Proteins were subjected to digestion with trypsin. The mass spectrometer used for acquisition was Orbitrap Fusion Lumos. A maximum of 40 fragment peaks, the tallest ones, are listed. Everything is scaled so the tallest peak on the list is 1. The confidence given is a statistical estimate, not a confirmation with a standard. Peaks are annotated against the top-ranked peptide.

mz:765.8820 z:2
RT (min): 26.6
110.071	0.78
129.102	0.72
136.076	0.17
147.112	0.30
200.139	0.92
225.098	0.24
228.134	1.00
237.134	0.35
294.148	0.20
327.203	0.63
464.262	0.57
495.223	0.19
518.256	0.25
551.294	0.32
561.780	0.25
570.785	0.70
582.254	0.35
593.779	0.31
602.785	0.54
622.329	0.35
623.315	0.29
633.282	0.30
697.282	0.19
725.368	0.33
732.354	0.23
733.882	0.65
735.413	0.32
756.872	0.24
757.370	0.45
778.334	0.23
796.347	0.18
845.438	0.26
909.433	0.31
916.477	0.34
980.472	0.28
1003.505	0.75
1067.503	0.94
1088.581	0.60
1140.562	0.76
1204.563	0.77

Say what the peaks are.
y1 at 147.112 | y2 at 294.148 | y4 at 495.223 | y5 at 582.254 | y6 at 697.282 | y7 at 796.347 | y8 at 909.433 | y9 at 980.472 | y10 at 1067.503 | y11 at 1204.563 | y11++ at 602.785 | b2 at 228.134 | b3 at 327.203 | b4 at 464.262 | b5 at 551.294 | b6 at 622.329 | b7 at 735.413 | y1-H2O at 129.102 | y5-CH4SO at 518.256 | y6-CH4SO at 633.282 | y7-CH4SO at 732.354 | y7-H2O at 778.334 | y8-CH4SO at 845.438 | y9-CH4SO at 916.477 | y10-CH4SO at 1003.505 | y11-CH4SO at 1140.562 | y11-CH4SO++ at 570.785 | y11-H2O++ at 593.779 | a2 at 200.139 | parent-CH4SO++ at 733.882 | parent-H2O++ at 756.872 | parent-NH3++ at 757.370 | int(HS) at 225.098 | int(VH) at 237.134 | Imm-H at 110.071

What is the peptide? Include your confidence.
NLVHSAIVDSSNM(ox)K
Match confidence: confident, 99%
Also possible: none

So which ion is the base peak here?
m/z 228.134: b2, the first 2 residues (NL), charge 1+.

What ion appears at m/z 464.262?
The ion observed at m/z 464.262 is b4. It represents the first 4 residues (NLVH), charge 1+.